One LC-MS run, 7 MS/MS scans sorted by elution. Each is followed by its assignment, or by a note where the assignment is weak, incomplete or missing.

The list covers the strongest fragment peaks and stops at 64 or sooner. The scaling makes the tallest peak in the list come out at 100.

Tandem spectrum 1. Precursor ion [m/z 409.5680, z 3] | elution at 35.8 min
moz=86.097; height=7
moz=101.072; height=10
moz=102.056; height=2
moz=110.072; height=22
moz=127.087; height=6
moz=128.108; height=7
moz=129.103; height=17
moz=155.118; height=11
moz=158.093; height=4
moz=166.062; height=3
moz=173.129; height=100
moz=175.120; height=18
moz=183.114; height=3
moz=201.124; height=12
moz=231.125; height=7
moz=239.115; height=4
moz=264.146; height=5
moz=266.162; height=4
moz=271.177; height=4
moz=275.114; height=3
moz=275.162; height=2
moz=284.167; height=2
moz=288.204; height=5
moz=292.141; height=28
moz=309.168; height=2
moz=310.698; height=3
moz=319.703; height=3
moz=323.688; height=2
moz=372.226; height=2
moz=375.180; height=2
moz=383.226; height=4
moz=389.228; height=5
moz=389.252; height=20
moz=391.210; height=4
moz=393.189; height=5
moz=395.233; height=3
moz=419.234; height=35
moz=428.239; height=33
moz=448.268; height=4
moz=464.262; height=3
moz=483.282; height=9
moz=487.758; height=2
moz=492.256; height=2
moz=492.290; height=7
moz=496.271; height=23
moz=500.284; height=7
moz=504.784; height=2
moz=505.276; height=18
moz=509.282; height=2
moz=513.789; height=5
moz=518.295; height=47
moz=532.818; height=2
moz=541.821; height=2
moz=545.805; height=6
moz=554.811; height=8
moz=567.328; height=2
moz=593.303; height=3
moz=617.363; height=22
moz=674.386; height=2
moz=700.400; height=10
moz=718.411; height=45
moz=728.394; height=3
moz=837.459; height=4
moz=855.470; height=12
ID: TVK(carb)HTVETLR, probable
Residues whose order the peaks leave open: T1-V2
Assigned peaks:
* 86.10 = L/I immonium
* 102.06 = E immonium
* 110.07 = H immonium
* 158.09 = y1-NH3
* 173.13 = a2
* 175.12 = y1
* 183.11 = b2-H2O
* 201.12 = b2
* 239.12 = internal HT
* 271.18 = y2-NH3
* 288.20 = y2
* 309.17 = internal K(carb)H
* 372.23 = b3
* 389.25 = y3
* 419.23 = y7-H2O²⁺
* 428.24 = y7²⁺
* 492.26 = b4-NH3
* 500.28 = y4-H2O
* 504.78 = y8-H2O²⁺
* 505.28 = y8-NH3²⁺
* 509.28 = b4
* 513.79 = y8²⁺
* 518.30 = y4
* 554.81 = y9-NH3²⁺
* 593.30 = b5-NH3
* 617.36 = y5
* 700.40 = y6-H2O
* 718.41 = y6
* 837.46 = y7-H2O
* 855.47 = y7

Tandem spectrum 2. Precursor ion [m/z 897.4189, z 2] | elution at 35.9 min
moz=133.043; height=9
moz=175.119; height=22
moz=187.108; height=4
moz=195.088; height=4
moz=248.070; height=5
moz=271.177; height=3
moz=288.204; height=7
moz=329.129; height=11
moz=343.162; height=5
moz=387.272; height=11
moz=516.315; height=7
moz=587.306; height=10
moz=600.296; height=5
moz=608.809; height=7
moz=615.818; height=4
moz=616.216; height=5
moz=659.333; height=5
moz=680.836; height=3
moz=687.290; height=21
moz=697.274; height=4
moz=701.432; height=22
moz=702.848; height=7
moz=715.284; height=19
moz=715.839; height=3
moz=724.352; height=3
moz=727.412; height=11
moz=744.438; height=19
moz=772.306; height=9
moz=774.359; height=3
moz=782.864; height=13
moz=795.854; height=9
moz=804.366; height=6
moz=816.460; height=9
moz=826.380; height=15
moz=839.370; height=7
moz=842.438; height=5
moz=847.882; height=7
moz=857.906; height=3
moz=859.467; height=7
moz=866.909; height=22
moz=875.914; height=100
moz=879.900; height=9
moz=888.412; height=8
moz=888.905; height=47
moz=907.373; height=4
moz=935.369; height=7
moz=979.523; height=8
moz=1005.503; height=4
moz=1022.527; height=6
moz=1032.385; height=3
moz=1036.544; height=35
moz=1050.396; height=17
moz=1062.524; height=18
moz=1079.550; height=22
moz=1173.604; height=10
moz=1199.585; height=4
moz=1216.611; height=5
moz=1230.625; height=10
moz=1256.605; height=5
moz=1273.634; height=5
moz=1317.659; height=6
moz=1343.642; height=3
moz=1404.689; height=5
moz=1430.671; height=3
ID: no peptide assigned

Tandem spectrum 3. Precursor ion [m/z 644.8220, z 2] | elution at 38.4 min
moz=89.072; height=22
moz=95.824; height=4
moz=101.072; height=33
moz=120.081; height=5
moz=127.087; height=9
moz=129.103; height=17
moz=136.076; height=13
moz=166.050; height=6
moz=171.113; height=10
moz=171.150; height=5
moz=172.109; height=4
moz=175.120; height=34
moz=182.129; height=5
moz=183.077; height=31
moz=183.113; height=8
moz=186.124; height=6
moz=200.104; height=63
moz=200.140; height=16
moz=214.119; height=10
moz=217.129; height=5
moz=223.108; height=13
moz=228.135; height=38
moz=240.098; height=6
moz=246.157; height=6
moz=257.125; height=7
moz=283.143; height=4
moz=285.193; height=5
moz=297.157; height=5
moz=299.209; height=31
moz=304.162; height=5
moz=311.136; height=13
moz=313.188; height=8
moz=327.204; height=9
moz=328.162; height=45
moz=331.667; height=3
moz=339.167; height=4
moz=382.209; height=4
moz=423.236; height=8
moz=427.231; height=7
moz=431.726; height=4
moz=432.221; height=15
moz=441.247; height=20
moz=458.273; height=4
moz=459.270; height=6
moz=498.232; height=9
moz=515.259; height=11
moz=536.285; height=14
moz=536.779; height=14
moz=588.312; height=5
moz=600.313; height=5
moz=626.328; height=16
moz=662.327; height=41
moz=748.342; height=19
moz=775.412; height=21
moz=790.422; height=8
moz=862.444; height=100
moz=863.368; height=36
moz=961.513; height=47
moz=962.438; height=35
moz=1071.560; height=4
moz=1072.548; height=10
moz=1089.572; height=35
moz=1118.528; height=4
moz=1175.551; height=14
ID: IGGVVDC(cam)ENVAR, confident
Peptide ends: one end was not made by the enzyme
Residues whose order the peaks leave open: N9-V10
Assigned peaks:
* 171.11 = b2
* 175.12 = y1
* 200.14 = a3
* 214.12 = internal GGV
* 228.14 = b3
* 246.16 = y2
* 299.21 = a4
* 313.19 = internal GGVV
* 327.20 = b4
* 459.27 = y4
* 588.31 = y5
* 748.34 = y6
* 863.37 = y7
* 962.44 = y8
* 1118.53 = y10
* 1175.55 = y11

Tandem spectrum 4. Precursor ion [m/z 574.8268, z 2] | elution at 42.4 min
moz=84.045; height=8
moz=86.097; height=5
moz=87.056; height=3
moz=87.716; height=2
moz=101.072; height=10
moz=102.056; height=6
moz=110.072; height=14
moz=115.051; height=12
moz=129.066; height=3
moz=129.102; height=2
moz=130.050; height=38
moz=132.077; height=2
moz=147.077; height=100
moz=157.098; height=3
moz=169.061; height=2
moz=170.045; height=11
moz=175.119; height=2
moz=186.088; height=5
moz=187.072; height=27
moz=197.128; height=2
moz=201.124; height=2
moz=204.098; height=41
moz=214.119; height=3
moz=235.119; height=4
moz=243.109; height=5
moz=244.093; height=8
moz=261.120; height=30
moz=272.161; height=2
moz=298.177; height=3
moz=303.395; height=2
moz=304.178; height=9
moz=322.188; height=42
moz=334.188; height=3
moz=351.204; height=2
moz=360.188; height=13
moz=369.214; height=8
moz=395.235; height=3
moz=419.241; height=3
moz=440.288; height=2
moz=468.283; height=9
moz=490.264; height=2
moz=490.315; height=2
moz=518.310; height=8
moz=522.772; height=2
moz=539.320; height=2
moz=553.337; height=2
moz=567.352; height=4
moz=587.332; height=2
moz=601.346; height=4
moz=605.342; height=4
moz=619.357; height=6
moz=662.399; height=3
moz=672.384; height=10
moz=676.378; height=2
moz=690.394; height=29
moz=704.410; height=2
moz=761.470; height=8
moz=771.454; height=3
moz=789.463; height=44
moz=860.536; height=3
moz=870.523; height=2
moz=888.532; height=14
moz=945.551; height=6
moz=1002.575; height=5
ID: AIHPVTAVVGGQ, confident
Peptide ends: one end was not made by the enzyme
Residues whose order the peaks leave open: A1-H3
Assigned peaks:
* 84.05 = Q-NH3 immonium
* 86.10 = L/I immonium
* 87.06 = internal GG-CO
* 101.07 = Q immonium
* 110.07 = H immonium
* 115.05 = internal GG
* 129.07 = y1-H2O
* 129.10 = internal VG-CO
* 130.05 = y1-NH3
* 147.08 = y1
* 157.10 = internal VG
* 186.09 = y2-H2O
* 187.07 = y2-NH3
* 197.13 = internal PV
* 201.12 = internal VT
* 204.10 = y2
* 214.12 = internal VGG
* 235.12 = internal HP
* 243.11 = y3-H2O
* 244.09 = y3-NH3
* 261.12 = y3
* 272.16 = internal VTA
* 298.18 = internal PVT
* 304.18 = b3-H2O
* 322.19 = b3
* 334.19 = internal HPV
* 360.19 = y4
* 369.21 = internal PVTA
* 395.24 = b8²⁺
* 419.24 = b4
* 468.28 = internal PVTAV
* 490.32 = a5
* 518.31 = b5
* 567.35 = internal PVTAVV
* 601.35 = b6-H2O
* 619.36 = b6
* 662.40 = a7
* 672.38 = b7-H2O
* 690.39 = b7
* 761.47 = a8
* 771.45 = b8-H2O
* 789.46 = b8
* 860.54 = a9
* 870.52 = b9-H2O
* 888.53 = b9
* 945.55 = b10
* 1002.58 = b11

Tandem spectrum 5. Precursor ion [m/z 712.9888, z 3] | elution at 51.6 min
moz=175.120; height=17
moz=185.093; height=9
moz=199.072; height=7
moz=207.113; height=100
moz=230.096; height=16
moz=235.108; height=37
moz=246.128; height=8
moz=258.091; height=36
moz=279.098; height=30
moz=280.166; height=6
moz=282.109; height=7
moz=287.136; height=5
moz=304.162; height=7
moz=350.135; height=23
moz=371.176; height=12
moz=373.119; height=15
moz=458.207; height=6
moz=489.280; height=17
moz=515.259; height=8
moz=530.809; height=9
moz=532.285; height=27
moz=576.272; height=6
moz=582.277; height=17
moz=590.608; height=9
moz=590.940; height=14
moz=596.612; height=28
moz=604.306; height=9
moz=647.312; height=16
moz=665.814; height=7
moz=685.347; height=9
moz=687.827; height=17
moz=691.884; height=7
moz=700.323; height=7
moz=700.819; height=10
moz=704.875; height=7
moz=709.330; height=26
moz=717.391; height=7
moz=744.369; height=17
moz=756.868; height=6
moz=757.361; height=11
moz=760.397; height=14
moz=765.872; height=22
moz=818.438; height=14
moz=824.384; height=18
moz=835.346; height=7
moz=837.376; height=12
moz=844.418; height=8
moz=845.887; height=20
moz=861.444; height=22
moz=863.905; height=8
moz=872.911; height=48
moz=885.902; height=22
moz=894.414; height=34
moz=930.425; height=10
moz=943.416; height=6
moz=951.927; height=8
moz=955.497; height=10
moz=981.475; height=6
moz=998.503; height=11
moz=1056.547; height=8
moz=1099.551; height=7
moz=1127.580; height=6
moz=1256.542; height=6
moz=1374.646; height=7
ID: AYDPC(cam)LSC(cam)ATHTIDGK(carb)ER, probable
Residues whose order the peaks leave open: A1-Y2, C8-A9, G15-K16
Assigned peaks:
* 175.12 = y1
* 207.11 = a2
* 230.10 = internal PC(cam)-CO
* 235.11 = b2
* 258.09 = internal PC(cam)
* 279.10 = internal YD
* 287.14 = y2-NH3
* 304.16 = y2
* 350.14 = b3
* 371.18 = internal PC(cam)L
* 373.12 = internal DPC(cam)
* 458.21 = internal PC(cam)LS
* 515.26 = y4-NH3
* 532.29 = y4
* 596.61 = y15³⁺
* 647.31 = y5
* 665.81 = y11²⁺
* 700.32 = y12-H2O²⁺
* 700.82 = y12-NH3²⁺
* 709.33 = y12²⁺
* 756.87 = y13-H2O²⁺
* 757.36 = y13-NH3²⁺
* 760.40 = y6
* 765.87 = y13²⁺
* 837.38 = y14-NH3²⁺
* 844.42 = y7-NH3
* 845.89 = y14²⁺
* 861.44 = y7
* 885.90 = y15-NH3²⁺
* 894.41 = y15²⁺
* 943.42 = y16-NH3²⁺
* 951.93 = y16²⁺
* 981.48 = y8-NH3
* 998.50 = y8
* 1099.55 = y9

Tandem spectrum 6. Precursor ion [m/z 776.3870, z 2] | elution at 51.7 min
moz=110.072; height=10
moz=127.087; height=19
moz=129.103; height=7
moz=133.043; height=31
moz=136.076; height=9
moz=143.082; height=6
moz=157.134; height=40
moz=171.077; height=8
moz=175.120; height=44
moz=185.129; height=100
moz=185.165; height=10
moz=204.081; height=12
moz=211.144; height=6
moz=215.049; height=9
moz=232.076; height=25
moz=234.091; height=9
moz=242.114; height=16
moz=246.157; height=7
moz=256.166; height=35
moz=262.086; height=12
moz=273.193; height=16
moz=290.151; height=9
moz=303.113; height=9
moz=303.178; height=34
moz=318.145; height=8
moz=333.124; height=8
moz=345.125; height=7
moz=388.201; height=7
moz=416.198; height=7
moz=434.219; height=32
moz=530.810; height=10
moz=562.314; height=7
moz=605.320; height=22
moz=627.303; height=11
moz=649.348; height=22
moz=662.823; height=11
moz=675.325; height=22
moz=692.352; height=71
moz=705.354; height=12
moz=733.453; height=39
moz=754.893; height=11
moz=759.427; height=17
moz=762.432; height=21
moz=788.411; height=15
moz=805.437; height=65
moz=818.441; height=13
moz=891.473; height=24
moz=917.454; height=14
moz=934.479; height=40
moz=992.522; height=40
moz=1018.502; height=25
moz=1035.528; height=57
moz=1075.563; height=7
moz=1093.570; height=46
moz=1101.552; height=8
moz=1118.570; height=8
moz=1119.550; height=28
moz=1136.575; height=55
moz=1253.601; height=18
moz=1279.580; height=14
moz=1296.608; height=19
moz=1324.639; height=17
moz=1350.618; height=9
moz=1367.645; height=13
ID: LAAC(cam)TAE(cam)LSKM(ox)GAR, possible or LAAC(cam)TAELSK(cam)M(ox)GAR, unlikely
The fragments leave the site open.
Assigned peaks for the first candidate:
* 133.04 = C(cam) immonium
* 157.13 = a2
* 175.12 = y1
* 185.13 = b2
* 246.16 = y2
* 256.17 = b3
* 303.11 = internal AAC(cam)
* 303.18 = y3
* 333.12 = internal AC(cam)T
* 388.20 = a4
* 416.20 = b4
* 675.33 = y12-H2O²⁺
* 1018.50 = y9-NH3
* 1035.53 = y9
* 1118.57 = y10-H2O
* 1119.55 = y10-NH3
* 1136.58 = y10
* 1279.58 = y11-NH3
* 1296.61 = y11
* 1350.62 = y12-NH3
* 1367.65 = y12

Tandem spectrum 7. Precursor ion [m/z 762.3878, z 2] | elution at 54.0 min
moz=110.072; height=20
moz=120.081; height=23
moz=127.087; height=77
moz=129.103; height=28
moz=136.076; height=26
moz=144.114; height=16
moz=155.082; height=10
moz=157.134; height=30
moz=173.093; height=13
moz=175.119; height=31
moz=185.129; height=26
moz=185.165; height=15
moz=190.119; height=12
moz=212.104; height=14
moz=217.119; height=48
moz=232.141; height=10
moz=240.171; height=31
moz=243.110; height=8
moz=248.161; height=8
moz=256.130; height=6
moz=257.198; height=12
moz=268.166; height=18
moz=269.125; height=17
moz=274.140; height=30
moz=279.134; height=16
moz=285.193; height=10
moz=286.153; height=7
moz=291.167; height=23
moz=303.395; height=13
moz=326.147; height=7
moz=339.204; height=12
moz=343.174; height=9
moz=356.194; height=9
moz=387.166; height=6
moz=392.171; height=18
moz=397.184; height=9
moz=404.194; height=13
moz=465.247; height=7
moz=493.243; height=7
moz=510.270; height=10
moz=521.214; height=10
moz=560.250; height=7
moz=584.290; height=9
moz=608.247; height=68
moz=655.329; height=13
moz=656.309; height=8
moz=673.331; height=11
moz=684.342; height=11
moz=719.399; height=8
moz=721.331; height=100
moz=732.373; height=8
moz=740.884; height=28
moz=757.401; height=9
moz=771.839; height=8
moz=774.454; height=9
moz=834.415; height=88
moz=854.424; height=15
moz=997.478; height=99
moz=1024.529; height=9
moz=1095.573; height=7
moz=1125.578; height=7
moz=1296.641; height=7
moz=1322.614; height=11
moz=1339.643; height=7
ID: IAGNK(carb)YILSEC(cam)GR, probable
Protein: Large ribosomal subunit protein uL16 (rpl10e, Q6LXR0)
Protein positions: 67-79
Protein's organism: Methanococcus maripaludis
Residues whose order the peaks leave open: I1-A2, G3-N4
Assigned peaks:
* 136.08 = Y immonium
* 157.13 = a2
* 175.12 = y1
* 185.13 = b2
* 232.14 = y2
* 243.11 = internal AGN
* 286.15 = internal NK(carb)
* 343.17 = internal GNK(carb)
* 356.19 = b4
* 392.17 = y3
* 510.27 = b5-NH3
* 521.21 = y4
* 608.25 = y5
* 673.33 = b6-NH3
* 721.33 = y6
* 834.42 = y7
* 997.48 = y8
* 1322.61 = y11-NH3
* 1339.64 = y11

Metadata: In terms of species, the sample is from Methanococcus maripaludis. The protease used was trypsin. Fragmentation: HCD; instrument: Q Exactive.